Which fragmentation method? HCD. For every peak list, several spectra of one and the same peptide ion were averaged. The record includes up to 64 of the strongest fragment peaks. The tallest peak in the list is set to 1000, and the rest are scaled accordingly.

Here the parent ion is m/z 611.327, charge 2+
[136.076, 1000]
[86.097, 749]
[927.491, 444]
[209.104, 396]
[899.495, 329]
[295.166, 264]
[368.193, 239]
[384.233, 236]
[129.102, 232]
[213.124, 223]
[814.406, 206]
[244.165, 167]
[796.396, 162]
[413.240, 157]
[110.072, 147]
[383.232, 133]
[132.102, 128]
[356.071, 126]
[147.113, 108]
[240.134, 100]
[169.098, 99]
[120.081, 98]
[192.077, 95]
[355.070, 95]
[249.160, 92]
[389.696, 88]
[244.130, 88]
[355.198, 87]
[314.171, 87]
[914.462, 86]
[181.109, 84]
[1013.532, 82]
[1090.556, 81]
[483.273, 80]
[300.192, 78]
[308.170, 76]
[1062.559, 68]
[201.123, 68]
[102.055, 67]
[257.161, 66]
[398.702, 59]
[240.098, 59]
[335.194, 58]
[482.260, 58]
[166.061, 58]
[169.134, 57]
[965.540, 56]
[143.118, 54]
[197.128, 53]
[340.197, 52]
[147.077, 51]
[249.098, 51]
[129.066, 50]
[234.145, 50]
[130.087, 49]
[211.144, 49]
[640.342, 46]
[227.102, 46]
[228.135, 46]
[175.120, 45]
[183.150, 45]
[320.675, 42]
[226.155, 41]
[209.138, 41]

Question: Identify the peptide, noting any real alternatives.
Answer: TRPVGESSLYI, 99%

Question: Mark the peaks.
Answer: 86.097 -> immonium L/I, 102.055 -> immonium E, 132.102 -> y1, 136.076 -> immonium Y, 295.166 -> y2, 320.675 -> b6²⁺, 398.702 -> b8-H2O²⁺, 640.342 -> b6, 796.396 -> b8-H2O, 814.406 -> b8, 899.495 -> a9, 927.491 -> b9, 1062.559 -> a10, 1090.556 -> b10

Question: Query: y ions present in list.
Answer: y1 and y2.

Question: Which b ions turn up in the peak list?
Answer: b6, b8, b9 and b10.

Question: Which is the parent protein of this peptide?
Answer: Lipid A biosynthesis palmitoleoyltransferase (lpxP, P0ACV2), residues 296 to 306.

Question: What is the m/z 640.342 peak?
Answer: m/z 640.342, ion b6, the first 6 residues (TRPVGE), charge 1+.